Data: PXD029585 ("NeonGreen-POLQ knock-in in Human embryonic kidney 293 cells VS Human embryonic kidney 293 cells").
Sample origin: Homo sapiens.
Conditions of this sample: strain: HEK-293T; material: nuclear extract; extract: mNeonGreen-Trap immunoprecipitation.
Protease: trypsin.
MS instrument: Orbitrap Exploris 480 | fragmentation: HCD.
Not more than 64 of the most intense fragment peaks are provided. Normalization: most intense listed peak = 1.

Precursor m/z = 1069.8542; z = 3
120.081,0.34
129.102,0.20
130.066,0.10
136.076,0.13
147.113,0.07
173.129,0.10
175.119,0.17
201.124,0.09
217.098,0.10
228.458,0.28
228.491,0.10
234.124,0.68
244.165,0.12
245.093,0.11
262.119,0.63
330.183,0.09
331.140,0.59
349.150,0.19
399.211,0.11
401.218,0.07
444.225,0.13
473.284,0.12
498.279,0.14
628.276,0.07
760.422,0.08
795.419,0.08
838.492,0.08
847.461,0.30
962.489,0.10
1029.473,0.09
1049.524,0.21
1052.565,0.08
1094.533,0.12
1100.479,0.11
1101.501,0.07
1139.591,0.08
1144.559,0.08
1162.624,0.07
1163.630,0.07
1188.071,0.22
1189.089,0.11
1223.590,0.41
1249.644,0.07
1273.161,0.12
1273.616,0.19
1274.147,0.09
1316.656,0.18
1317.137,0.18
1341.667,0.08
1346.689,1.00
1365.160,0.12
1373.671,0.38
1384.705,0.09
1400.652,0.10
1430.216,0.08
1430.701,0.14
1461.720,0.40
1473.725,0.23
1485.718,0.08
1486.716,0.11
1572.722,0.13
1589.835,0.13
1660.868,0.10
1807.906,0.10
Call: NFSINSVASTYSEFAKDPSLSDSSTVGLQR
Chance of being right: 99%
Not ruled out: nothing close
Modified residues: none; Monoisotopic mass: 3206.5368 Da; Error: +1.2 ppm; Intensity explained: 70%; Bond coverage: 20 of 29; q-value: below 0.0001; Species: Homo sapiens; Neutral mass: 3206.541 Da; Residues whose order the peaks leave open: N1-F2, S6-V7, T10-E13, S24-V26, G27-Q29
Peaks accounted for: 175.119: y1+; 473.284: y4+; 760.422: y7+; 847.461: y8+; 962.489: y9+; 1049.524: y10+; 1162.624: y11+; 1249.644: y12+; 1346.689: y13+; 1461.720: y14+; 1589.835: y15+; 795.419: y15++; 1660.868: y16+; 1807.906: y17+; 1144.559: y21++; 1188.071: y22++; 1223.590: y23++; 1316.656: y25++; 1373.671: y26++; 1430.216: y27++; 1473.725: y28++; 262.119: b2+; 349.150: b3+; 1400.652: b13+; 1365.160: y26-NH3++; 245.093: b2-NH3+; 331.140: b3-H2O+; 444.225: b4-H2O+; 234.124: a2+; 173.129: int. SI-CO; 201.124: int. SI; 120.081: immonium F; 136.076: immonium Y; 1163.630: y11+ isotope